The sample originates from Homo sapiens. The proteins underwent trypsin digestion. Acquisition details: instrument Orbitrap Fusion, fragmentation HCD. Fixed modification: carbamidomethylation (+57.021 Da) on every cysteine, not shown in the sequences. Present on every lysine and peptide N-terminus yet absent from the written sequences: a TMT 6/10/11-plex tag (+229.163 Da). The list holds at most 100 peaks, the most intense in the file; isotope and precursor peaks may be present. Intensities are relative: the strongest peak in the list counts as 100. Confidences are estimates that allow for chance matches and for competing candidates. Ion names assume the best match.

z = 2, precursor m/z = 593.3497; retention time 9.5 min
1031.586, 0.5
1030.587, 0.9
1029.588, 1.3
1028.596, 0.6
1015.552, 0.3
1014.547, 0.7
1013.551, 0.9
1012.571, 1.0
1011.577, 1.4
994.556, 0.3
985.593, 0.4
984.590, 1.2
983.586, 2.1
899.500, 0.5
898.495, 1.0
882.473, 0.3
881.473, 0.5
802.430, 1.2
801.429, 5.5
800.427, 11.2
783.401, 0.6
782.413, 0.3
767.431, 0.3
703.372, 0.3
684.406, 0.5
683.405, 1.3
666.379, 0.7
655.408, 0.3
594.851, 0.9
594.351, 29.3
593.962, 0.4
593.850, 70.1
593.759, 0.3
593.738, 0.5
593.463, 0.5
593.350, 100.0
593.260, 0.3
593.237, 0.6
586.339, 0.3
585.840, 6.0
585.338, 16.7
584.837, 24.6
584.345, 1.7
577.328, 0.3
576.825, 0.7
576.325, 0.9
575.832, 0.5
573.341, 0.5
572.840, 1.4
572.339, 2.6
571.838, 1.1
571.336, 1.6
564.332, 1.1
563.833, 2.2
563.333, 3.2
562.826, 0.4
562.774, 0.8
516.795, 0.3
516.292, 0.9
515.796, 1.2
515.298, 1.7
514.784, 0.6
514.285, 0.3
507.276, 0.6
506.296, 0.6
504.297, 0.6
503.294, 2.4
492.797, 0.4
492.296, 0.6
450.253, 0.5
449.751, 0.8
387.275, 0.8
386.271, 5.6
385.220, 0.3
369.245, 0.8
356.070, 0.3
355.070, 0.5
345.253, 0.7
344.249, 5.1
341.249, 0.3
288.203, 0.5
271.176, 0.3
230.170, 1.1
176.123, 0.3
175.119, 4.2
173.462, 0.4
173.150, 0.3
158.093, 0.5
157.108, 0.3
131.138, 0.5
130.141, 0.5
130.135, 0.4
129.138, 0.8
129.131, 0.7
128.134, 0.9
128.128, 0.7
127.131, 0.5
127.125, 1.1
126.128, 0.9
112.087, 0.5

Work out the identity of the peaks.
112.087 is immonium R-NH3, 126.128 is reporter ion, 127.125 is reporter ion, 127.131 is reporter ion, 128.128 is reporter ion, 128.134 is reporter ion, 129.131 is reporter ion, 129.138 is reporter ion, 130.135 is reporter ion, 130.141 is reporter ion, 131.138 is reporter ion, 157.108 is y1-H2O, 158.093 is y1-NH3, 175.119 is y1, 176.123 is y1 iso1, 230.170 is cleaved tag, 271.176 is y2-NH3, 288.203 is y2, 385.220 is y3-NH3, 386.271 is b1, 387.275 is b1 iso1, 449.751 is b6++, 450.253 is b6++ iso1, 503.294 is y4, 504.297 is y4 iso1, 506.296 is b7++, 584.345 is precursor-H2O++, 584.837 is precursor-NH3++, 585.338 is precursor-NH3++ iso1, 585.840 is precursor-NH3++ iso2, 586.339 is precursor-NH3++ iso3, 593.350 is precursor++, 655.408 is a4, 666.379 is b4-NH3, 683.405 is b4, 684.406 is b4 iso1, 703.372 is y6, 767.431 is b5-NH3, 782.413 is y7-H2O, 783.401 is y7-NH3, 800.427 is y7, 801.429 is y7 iso1, 802.430 is y7 iso2, 881.473 is b6-NH3, 882.473 is b6-NH3 iso1, 898.495 is b6, 899.500 is b6 iso1, 983.586 is a7, 984.590 is a7 iso1, 985.593 is a7 iso2, 994.556 is b7-NH3, 1011.577 is b7, 1012.571 is b7 iso1

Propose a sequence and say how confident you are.
1) RPAETNLR | 99%